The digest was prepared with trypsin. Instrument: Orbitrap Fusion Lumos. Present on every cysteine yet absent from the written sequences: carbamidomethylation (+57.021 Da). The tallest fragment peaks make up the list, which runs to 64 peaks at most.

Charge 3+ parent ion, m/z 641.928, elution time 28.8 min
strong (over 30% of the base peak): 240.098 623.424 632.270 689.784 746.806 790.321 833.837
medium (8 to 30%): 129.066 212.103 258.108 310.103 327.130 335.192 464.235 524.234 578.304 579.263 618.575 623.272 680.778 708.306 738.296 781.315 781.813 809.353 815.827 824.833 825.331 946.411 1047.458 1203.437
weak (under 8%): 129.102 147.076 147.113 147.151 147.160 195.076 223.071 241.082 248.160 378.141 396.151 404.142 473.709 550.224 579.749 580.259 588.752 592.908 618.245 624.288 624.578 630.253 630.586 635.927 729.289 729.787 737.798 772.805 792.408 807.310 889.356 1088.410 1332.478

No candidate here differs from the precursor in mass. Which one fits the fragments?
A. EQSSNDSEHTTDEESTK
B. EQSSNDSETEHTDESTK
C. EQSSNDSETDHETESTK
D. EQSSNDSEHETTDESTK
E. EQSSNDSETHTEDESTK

E. Counting the matched b and y ions gives 15 for A, 16 for B, 15 for C, 14 for D and 18 for E.

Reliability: 0.99
Peak labels: {"y15++": 833.84, "b2-H2O+": 240.10, "y14++": 790.32, "y13++": 746.81, "y12++": 689.78, "y11++": 632.27, "y15-NH3++": 825.33, "y7+": 809.35, "y13-NH3++": 738.30, "y15-H2O++": 824.83, "y4+": 464.24, "b3-H2O+": 327.13, "y5+": 579.26, "y3+": 335.19, "y14-NH3++": 781.81, "y12-H2O++": 680.78, "y8+": 946.41, "y9+": 1047.46, "y9++": 524.23, "b2+": 258.11, "y14-H2O++": 781.32, "y6+": 708.31, "y10++": 588.75, "y13-H2O++": 737.80, "b2-NH3+": 241.08, "y16-NH3++": 889.36, "y2+": 248.16, "y1+": 147.11, "y10-H2O++": 579.75, "y8++": 473.71, "y1-H2O+": 129.10, "int SSND": 404.14, "p-H2O+++": 635.93}